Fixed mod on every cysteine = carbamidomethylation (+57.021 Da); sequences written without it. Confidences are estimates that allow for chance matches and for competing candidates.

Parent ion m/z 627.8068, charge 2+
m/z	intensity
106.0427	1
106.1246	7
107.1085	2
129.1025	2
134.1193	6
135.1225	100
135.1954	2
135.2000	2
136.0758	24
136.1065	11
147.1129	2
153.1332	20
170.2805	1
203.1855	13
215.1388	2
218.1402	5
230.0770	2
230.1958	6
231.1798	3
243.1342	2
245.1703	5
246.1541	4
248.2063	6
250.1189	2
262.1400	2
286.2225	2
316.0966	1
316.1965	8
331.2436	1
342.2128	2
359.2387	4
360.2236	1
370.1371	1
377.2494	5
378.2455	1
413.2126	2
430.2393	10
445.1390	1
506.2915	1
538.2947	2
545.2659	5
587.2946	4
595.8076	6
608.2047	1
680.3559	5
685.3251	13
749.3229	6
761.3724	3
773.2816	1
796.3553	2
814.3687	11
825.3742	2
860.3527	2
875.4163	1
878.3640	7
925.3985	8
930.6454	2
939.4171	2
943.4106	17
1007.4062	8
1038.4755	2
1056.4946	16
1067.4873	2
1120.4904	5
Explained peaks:
- y1 +K[+6.0201], 153.1332
- y2 +Y, 316.1965
- y3 +N, 430.2393
- y4 +D, 545.2659
- y6 +GM[+15.9949], 749.3229
- y7 +E, 878.3640
- y8 +E, 1007.4062
- y9 +L, 1120.4904
- b2 +K[+6.0201]L, 248.2063
- b3 +E, 377.2494
- b4 +E, 506.2915
- b7 +GM[+15.9949]D, 825.3742
- b8 +N, 939.4171
- y1-H2O, 135.1225
- y1-NH3, 136.1065
- y3-NH3, 413.2126
- y6-CH4SO, 685.3251
- y7-CH4SO, 814.3687
- y7-H2O, 860.3527
- y8-CH4SO, 943.4106
- y9-CH4SO, 1056.4946
- b2-H2O, 230.1958
- b2-NH3, 231.1798
- b3-H2O, 359.2387
- b3-NH3, 360.2236
- b7-CH4SO, 761.3724
- b8-CH4SO, 875.4163
- p-CH4SO^2, 595.8076
- immonium Y, 136.0758
Interpretation: K[+6.0201]LEEGM[+15.9949]DNYK[+6.0201]
ID confidence: 0.99
Alternative assignments: n/a
Chemical formula: C40[13C]12H83N13O20S | Calculated mass: 1253.6001 Da | Error: -0.8 ppm | Share of listed intensity explained: 75% | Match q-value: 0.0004 | Protein match: Glutathione S-transferase omega-1 (Gsto1, O09131) | Species: Mus musculus

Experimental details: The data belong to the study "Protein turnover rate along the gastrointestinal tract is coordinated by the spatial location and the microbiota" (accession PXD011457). Taxonomy: Mus musculus. Sample conditions: treatment: germ-free. The proteins underwent trypsin digestion. Peptides were fragmented with HCD.